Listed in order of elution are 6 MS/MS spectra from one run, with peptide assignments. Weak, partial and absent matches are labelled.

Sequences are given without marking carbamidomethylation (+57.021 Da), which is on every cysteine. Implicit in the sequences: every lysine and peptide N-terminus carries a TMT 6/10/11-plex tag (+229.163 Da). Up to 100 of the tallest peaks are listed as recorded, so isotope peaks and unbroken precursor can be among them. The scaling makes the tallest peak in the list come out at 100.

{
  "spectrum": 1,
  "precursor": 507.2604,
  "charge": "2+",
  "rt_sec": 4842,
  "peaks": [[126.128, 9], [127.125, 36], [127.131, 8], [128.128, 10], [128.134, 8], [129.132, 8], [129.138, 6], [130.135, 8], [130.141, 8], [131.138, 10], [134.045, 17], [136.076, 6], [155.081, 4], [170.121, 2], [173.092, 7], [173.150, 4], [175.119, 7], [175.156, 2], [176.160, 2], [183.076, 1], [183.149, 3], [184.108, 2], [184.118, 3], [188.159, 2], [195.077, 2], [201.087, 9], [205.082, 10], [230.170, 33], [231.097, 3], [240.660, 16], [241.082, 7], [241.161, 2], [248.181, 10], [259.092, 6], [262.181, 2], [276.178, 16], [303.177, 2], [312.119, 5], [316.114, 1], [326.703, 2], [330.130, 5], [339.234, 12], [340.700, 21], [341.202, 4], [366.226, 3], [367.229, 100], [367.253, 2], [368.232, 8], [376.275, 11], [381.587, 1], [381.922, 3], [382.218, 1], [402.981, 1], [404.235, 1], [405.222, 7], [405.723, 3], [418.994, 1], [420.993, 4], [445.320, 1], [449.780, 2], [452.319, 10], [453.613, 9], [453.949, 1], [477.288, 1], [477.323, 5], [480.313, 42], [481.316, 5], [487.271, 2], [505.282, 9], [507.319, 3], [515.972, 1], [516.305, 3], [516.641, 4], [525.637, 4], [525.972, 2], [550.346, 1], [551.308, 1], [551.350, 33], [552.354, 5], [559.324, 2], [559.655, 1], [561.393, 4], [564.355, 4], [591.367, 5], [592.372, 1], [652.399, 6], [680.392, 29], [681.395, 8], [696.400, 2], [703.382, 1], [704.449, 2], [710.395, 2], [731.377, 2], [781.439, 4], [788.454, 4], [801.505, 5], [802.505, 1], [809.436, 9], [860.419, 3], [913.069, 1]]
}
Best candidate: HIAEEAD
Est. probability: 98%
Assignments: 134.045: y1 | 205.082: y2 | 367.229: b1 | 480.313: b2 | 551.350: b3 | 680.392: b4 | 340.700: b4²⁺ | 809.436: b5 | 405.222: b5²⁺ | 316.114: y3-H2O | 339.234: a1 | 452.319: a2 | 652.399: a4 | 781.439: a5 | 173.092: AE-CO internal | 183.076: AE-H2O internal | 201.087: AE internal | 231.097: EE-CO internal | 241.082: EE-H2O internal | 259.092: EE internal | 312.119: AEE-H2O internal | 330.130: AEE internal | 230.170: cleaved tag | 126.128: reporter ion | 127.125: reporter ion | 127.131: reporter ion | 128.128: reporter ion | 128.134: reporter ion | 129.132: reporter ion | 129.138: reporter ion | 130.135: reporter ion | 130.141: reporter ion | 131.138: reporter ion | 341.202: b4²⁺ isotope | 368.232: b1 isotope | 405.723: b5²⁺ isotope | 481.316: b2 isotope | 552.354: b3 isotope | 681.395: b4 isotope

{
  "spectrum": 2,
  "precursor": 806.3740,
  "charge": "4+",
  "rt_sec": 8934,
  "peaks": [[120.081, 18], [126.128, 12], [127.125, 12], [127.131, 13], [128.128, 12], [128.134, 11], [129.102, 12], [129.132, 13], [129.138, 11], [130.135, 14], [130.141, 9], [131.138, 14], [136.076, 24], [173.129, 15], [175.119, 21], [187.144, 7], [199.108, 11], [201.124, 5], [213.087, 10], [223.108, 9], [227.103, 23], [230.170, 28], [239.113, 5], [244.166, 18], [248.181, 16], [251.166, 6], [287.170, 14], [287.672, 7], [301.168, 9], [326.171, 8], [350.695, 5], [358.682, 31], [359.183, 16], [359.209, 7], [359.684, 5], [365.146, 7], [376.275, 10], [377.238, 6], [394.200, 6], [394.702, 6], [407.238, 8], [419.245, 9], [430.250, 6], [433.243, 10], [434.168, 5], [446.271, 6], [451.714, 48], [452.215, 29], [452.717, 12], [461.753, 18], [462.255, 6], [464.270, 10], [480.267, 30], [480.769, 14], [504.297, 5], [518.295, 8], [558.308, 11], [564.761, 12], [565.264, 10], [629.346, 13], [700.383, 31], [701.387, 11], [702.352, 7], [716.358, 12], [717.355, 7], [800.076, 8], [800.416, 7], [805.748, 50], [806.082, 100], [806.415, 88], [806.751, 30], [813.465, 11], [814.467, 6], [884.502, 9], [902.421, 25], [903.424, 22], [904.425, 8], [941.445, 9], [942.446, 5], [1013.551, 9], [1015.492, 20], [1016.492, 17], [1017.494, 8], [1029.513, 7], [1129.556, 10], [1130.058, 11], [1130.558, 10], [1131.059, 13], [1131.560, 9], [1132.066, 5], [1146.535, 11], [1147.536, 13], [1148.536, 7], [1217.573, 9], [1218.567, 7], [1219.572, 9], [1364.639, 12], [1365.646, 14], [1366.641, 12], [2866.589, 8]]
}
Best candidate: FSHDADPEVSYNSIFAMGM(ox)VGSGTNNAR as its M+3 isotope
Est. probability: 45%
Other candidates: FSHDADPEVSYNSIFAM(ox)GMVGSGTNNAR as its M+3 isotope (confidence 40%)
Localization is not certain.
Assignments, assuming the first: 175.119: y1 | 377.238: b1 | 464.270: b2 | 301.168: b3²⁺ | 716.358: b4 | 358.682: b4²⁺ | 394.200: b5²⁺ | 902.421: b6 | 451.714: b6²⁺ | 564.761: b8²⁺ | 1015.492: y11-CH4SO | 1146.535: y12-CH4SO | 1217.573: y13-CH4SO | 1364.639: y14-CH4SO | 326.171: PEV internal | 365.146: SYN internal | 120.081: Imm-F | 136.076: Imm-Y | 230.170: cleaved tag | 126.128: reporter ion | 127.125: reporter ion | 127.131: reporter ion | 128.128: reporter ion | 128.134: reporter ion | 129.132: reporter ion | 129.138: reporter ion | 130.135: reporter ion | 130.141: reporter ion | 131.138: reporter ion | 359.183: b4²⁺ isotope | 359.684: b4²⁺ 2nd isotope | 394.702: b5²⁺ isotope | 452.215: b6²⁺ isotope | 452.717: b6²⁺ 2nd isotope | 565.264: b8²⁺ isotope | 717.355: b4 isotope | 903.424: b6 isotope | 904.425: b6 2nd isotope | 1016.492: y11-CH4SO isotope | 1017.494: y11-CH4SO 2nd isotope | 1147.536: y12-CH4SO isotope | 1148.536: y12-CH4SO 2nd isotope | 1218.567: y13-CH4SO isotope | 1219.572: y13-CH4SO 2nd isotope | 1365.646: y14-CH4SO isotope | 1366.641: y14-CH4SO 2nd isotope

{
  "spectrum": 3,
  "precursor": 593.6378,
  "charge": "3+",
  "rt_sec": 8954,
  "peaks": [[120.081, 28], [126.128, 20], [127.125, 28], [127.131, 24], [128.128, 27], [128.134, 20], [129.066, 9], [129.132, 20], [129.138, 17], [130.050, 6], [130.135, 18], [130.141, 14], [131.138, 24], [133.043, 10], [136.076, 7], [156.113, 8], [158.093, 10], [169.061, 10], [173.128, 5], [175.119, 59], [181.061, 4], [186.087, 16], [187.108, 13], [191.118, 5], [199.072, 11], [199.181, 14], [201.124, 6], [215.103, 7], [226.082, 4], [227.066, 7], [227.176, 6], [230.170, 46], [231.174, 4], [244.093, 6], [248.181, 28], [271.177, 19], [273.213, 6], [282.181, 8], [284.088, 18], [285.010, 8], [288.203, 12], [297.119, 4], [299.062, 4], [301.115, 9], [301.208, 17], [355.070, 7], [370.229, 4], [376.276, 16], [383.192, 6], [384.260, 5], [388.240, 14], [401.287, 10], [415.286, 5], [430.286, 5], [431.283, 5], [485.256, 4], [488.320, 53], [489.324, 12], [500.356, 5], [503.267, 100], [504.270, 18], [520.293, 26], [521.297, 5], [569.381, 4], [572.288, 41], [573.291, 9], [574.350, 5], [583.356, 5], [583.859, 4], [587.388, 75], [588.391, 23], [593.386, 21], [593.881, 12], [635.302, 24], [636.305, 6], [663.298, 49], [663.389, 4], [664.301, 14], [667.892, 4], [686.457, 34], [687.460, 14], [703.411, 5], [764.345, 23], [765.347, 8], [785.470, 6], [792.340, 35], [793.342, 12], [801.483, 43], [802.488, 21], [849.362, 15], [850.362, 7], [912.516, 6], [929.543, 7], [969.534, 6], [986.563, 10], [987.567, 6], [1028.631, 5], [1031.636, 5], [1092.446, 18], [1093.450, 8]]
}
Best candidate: ASDCEGQDVVSLLR as its M+1 isotope
Est. probability: 99%
Assignments: 175.119: y1 | 288.203: y2 | 401.287: y3 | 488.320: y4 | 587.388: y5 | 686.457: y6 | 801.483: y7 | 929.543: y8 | 986.563: y9 | 301.208: b1 | 388.240: b2 | 503.267: b3 | 663.298: b4 | 792.340: b5 | 849.362: b6 | 1092.446: b8 | 158.093: y1-NH3 | 271.177: y2-NH3 | 384.260: y3-NH3 | 569.381: y5-H2O | 912.516: y8-NH3 | 969.534: y9-NH3 | 370.229: b2-H2O | 485.256: b3-H2O | 273.213: a1 | 635.302: a4 | 764.345: a5 | 173.128: SL-CO internal | 186.087: GQ internal | 187.108: VS internal | 199.181: LL-CO internal | 201.124: SL internal | 215.103: DV internal | 227.176: LL internal | 244.093: QD internal | 301.115: GQD internal | 133.043: Imm-C(cam) | 230.170: cleaved tag | 126.128: reporter ion | 127.125: reporter ion | 127.131: reporter ion | 128.128: reporter ion | 128.134: reporter ion | 129.132: reporter ion | 129.138: reporter ion | 130.135: reporter ion | 130.141: reporter ion | 131.138: reporter ion | 231.174: cleaved tag isotope | 489.324: y4 isotope | 504.270: b3 isotope | 588.391: y5 isotope | 636.305: a4 isotope | 664.301: b4 isotope | 687.460: y6 isotope | 765.347: a5 isotope | 793.342: b5 isotope | 802.488: y7 isotope | 850.362: b6 isotope | 987.567: y9 isotope | 1093.450: b8 isotope

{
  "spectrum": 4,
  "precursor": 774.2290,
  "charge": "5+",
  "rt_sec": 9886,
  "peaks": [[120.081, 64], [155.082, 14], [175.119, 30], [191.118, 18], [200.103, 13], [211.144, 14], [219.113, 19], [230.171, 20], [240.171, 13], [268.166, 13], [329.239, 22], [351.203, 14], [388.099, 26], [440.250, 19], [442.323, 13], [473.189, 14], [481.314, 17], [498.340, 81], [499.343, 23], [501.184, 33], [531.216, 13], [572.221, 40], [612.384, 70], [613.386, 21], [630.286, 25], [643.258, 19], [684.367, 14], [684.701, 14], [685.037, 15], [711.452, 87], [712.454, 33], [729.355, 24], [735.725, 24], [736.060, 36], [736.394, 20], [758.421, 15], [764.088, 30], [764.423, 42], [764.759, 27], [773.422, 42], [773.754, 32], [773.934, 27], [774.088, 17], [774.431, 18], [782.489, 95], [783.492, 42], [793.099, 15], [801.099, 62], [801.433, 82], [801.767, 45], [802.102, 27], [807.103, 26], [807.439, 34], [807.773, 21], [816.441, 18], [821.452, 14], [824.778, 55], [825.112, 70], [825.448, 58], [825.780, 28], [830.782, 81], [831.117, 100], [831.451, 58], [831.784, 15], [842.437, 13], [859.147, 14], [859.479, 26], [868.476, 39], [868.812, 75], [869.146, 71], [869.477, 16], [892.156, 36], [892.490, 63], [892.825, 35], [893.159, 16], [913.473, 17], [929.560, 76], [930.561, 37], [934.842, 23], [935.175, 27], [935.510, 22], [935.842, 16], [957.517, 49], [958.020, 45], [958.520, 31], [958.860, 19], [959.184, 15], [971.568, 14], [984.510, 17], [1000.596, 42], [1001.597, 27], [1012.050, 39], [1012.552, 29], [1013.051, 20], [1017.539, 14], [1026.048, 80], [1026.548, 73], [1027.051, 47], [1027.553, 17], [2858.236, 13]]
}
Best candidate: VIGTLEEVHMPQNGINHP(ox)GITALAQAFAVNPLLR as its M+1 isotope
Est. probability: 55%
Other candidates: VIGTLEEVHM(ox)PQNGINHPGITALAQAFAVNPLLR as its M+1 isotope (confidence 30%); VIGTLEEVHM(ox)PQN(deam)GINHPGITALAQAFAVNPLLR (confidence 5%)
Assignments, assuming the first: 175.119: y1 | 498.340: y4 | 612.384: y5 | 711.452: y6 | 782.489: y7 | 929.560: y8 | 1000.596: y9 | 329.239: b1 | 442.323: b2 | 971.568: b7 | 481.314: y4-NH3 | 120.081: Imm-F | 230.171: cleaved tag | 499.343: y4 isotope | 613.386: y5 isotope | 712.454: y6 isotope | 783.492: y7 isotope | 930.561: y8 isotope | 1001.597: y9 isotope

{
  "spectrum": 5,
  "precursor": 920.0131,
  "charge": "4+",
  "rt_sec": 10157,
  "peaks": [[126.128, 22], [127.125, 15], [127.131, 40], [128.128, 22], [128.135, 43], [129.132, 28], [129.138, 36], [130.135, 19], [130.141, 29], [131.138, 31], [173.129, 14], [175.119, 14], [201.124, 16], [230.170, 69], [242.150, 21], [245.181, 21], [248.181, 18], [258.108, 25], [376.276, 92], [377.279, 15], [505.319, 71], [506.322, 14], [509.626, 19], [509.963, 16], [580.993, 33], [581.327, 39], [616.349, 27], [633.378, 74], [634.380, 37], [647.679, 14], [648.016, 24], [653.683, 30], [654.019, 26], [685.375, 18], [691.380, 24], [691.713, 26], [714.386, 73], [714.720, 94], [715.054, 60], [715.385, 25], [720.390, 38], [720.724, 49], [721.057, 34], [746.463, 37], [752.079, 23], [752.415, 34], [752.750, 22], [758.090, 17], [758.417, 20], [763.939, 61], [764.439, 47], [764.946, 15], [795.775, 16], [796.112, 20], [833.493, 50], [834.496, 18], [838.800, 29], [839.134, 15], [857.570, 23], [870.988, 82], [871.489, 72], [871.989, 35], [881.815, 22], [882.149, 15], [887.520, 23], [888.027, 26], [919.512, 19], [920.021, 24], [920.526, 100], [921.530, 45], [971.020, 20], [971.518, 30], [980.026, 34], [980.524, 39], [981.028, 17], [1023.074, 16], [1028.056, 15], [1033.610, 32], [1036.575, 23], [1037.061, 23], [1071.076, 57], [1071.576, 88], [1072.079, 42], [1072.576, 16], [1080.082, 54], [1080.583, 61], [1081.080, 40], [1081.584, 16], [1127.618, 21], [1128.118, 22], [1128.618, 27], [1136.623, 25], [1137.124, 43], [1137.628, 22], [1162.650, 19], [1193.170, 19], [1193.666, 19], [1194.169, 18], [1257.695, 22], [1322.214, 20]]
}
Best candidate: RLESNKPAGDVDMSLSLLQEISSLQEK as its M+2 isotope
Est. probability: 99%
Assignments: 376.276: y1 | 505.319: y2 | 633.378: y3 | 746.463: y4 | 833.493: y5 | 1033.610: y7 | 1162.650: y8 | 763.939: b10²⁺ | 509.626: b10³⁺ | 870.988: b12²⁺ | 580.993: b12³⁺ | 980.026: b14²⁺ | 653.683: b14³⁺ | 1036.575: b15²⁺ | 691.380: b15³⁺ | 1080.082: b16²⁺ | 720.390: b16³⁺ | 1136.623: b17²⁺ | 758.090: b17³⁺ | 1193.170: b18²⁺ | 795.775: b18³⁺ | 616.349: y3-NH3 | 971.020: b14-H2O²⁺ | 971.518: b14-NH3²⁺ | 1028.056: b15-NH3²⁺ | 1071.076: b16-H2O²⁺ | 1071.576: b16-NH3²⁺ | 1127.618: b17-H2O²⁺ | 919.512: p⁴⁺ | 173.129: SL-CO internal | 201.124: SL internal | 242.150: LQ internal | 258.108: QE internal | 230.170: cleaved tag | 126.128: reporter ion | 127.125: reporter ion | 127.131: reporter ion | 128.128: reporter ion | 128.135: reporter ion | 129.132: reporter ion | 129.138: reporter ion | 130.135: reporter ion | 130.141: reporter ion | 131.138: reporter ion | 377.279: y1 isotope | 506.322: y2 isotope | 509.963: b10³⁺ isotope | 581.327: b12³⁺ isotope | 634.380: y3 isotope | 654.019: b14³⁺ isotope | 691.713: b15³⁺ isotope | 720.724: b16³⁺ isotope | 721.057: b16³⁺ 2nd isotope | 764.439: b10²⁺ isotope | 764.946: b10²⁺ 2nd isotope | 796.112: b18³⁺ isotope | 834.496: y5 isotope | 871.489: b12²⁺ isotope | 871.989: b12²⁺ 2nd isotope | 980.524: b14²⁺ isotope | 981.028: b14²⁺ 2nd isotope | 1072.079: b16-NH3²⁺ isotope | 1072.576: b16-NH3²⁺ 2nd isotope | 1080.583: b16²⁺ isotope | 1081.080: b16²⁺ 2nd isotope | 1081.584: b16²⁺ 3rd isotope | 1128.118: b17-H2O²⁺ isotope | 1128.618: b17-H2O²⁺ 2nd isotope | 1137.124: b17²⁺ isotope | 1137.628: b17²⁺ 2nd isotope | 1193.666: b18²⁺ isotope | 1194.169: b18²⁺ 2nd isotope

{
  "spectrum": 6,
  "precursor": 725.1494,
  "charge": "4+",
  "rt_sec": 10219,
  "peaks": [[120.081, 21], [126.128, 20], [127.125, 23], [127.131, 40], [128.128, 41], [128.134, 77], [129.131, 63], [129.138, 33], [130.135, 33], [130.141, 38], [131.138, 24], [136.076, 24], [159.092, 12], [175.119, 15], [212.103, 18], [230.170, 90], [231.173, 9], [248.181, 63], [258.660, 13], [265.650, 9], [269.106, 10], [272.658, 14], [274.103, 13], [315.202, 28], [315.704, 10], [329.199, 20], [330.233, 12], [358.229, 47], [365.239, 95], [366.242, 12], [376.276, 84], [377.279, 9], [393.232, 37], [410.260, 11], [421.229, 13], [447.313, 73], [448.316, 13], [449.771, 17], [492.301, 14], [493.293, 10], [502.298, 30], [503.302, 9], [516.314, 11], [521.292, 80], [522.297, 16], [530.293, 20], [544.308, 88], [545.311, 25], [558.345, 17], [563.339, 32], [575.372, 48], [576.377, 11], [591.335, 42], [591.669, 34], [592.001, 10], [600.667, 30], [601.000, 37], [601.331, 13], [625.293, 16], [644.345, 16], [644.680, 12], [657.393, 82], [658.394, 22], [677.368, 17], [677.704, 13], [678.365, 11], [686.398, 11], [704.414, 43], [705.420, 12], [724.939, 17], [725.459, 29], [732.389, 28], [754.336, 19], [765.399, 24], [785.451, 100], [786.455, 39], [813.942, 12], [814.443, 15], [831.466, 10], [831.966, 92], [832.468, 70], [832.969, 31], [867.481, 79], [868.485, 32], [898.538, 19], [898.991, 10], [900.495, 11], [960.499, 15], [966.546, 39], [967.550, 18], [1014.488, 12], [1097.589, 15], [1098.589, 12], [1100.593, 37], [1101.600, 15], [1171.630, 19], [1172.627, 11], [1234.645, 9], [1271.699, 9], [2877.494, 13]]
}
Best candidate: QWIQISDAVYHMVYEQAKAR as its M+3 isotope
Est. probability: 90%
Assignments: 175.119: y1 | 358.229: b1 | 544.308: b2 | 657.393: b3 | 785.451: b4 | 898.538: b5 | 1100.593: b7 | 1171.630: b8 | 330.233: a1 | 516.314: a2 | 274.103: SDA internal | 136.076: Imm-Y | 159.092: Imm-W | 230.170: cleaved tag | 126.128: reporter ion | 127.125: reporter ion | 127.131: reporter ion | 128.128: reporter ion | 128.134: reporter ion | 129.131: reporter ion | 129.138: reporter ion | 130.135: reporter ion | 130.141: reporter ion | 131.138: reporter ion | 231.173: cleaved tag isotope | 545.311: b2 isotope | 658.394: b3 isotope | 786.455: b4 isotope | 1101.600: b7 isotope | 1172.627: b8 isotope

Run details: Organism(s): Homo sapiens. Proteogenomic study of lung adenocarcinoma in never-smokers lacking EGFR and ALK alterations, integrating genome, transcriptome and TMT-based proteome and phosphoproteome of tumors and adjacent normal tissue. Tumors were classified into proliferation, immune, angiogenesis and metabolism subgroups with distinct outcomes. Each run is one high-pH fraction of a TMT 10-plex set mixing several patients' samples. Conditions of this sample: material: lung tissue; clinical group: never-smoker lung adenocarcinoma without EGFR or ALK alteration; extract: tryptic peptides, high-pH reversed-phase fraction, global proteome; fraction: 24. Protease: trypsin. Instrument: Q Exactive (fragmentation by HCD).